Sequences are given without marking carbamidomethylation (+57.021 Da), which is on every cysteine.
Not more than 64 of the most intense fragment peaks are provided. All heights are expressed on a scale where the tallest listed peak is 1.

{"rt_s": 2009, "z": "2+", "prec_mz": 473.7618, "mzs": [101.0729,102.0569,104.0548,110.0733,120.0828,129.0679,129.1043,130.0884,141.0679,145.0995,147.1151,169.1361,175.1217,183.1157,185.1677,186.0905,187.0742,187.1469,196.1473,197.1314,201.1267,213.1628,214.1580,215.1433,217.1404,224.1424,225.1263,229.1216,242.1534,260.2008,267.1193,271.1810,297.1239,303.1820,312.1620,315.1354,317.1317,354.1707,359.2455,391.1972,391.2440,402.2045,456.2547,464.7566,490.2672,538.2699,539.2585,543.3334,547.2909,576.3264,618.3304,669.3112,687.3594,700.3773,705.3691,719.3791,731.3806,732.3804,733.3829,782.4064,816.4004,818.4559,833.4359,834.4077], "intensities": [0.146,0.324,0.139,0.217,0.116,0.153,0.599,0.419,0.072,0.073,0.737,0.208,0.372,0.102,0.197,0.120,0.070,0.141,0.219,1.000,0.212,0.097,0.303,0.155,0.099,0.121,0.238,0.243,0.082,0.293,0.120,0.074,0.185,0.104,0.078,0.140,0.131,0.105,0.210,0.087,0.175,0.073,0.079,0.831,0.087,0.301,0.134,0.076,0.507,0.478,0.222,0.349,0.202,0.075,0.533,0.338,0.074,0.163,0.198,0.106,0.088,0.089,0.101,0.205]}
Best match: QLEGQMIK
Reliability: confident, 99%
Chemical formula: C40H71N11O13S
Calculated mass: 945.4954 Da
Precursor neutral mass: 945.509 Da
Residues whose order the peaks leave open: G4-Q5
Peak assignments: 101.0729 -> a1; 102.0569 -> imm E; 104.0548 -> imm M; 129.1043 -> y1-H2O; 130.0884 -> y1-NH3; 147.1151 -> y1; 214.1580 -> a2; 224.1424 -> b2-H2O; 225.1263 -> b2-NH3; 242.1534 -> b2; 260.2008 -> y2; 297.1239 -> EGQ-H2O internal; 315.1354 -> EGQ internal; 317.1317 -> GQM internal; 354.1707 -> b3-NH3; 391.2440 -> y3; 464.7566 -> precursor-H2O(2+); 538.2699 -> b5-H2O; 539.2585 -> b5-NH3; 576.3264 -> y5; 669.3112 -> b6-H2O; 687.3594 -> y6-H2O; 705.3691 -> y6; 818.4559 -> y7

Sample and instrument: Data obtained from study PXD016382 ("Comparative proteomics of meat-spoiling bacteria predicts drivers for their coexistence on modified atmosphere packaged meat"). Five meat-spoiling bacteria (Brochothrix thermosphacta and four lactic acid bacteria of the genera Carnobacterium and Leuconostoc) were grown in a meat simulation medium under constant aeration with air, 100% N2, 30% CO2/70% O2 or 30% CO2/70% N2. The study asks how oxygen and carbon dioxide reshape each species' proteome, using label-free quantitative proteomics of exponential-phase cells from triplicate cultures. Conditions of this sample: material: bacterial cells; medium: meat simulation medium; time: exponential growth phase. Peptides were produced with trypsin as the protease. Note that the data were acquired on Q Exactive HF-X with HCD fragmentation.